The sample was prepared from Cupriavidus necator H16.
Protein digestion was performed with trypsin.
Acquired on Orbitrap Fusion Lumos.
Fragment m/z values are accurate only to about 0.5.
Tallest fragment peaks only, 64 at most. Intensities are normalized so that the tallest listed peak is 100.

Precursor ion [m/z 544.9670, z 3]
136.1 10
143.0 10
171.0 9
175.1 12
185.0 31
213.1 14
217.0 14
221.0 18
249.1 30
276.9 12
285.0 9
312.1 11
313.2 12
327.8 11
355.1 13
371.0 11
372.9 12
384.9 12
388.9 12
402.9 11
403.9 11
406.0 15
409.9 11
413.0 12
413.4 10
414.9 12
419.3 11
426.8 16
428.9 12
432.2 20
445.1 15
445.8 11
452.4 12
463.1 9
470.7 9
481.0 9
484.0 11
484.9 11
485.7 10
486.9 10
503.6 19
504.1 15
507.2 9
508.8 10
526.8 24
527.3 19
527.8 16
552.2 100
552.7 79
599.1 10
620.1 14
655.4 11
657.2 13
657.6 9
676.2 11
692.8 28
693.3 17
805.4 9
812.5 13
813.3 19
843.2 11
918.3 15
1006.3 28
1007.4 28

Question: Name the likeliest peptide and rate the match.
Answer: LVVAFPPGGPVDTHAR
Confidence: high

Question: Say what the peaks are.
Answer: y1 175.1, a2 185.0, b2 213.1, b3 312.1, y8 2+ 426.8, y10 2+ 504.1, y11 2+ 552.2, y5 599.1

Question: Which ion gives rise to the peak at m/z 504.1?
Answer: The ion observed at m/z 504.1 is y10 2+. It represents the last 10 residues (PGGPVDTHAR), charge 2+.

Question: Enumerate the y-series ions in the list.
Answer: y1, y5, y8, y10 and y11.

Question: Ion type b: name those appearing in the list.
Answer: b2 and b3.

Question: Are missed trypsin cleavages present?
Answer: Zero missed sites.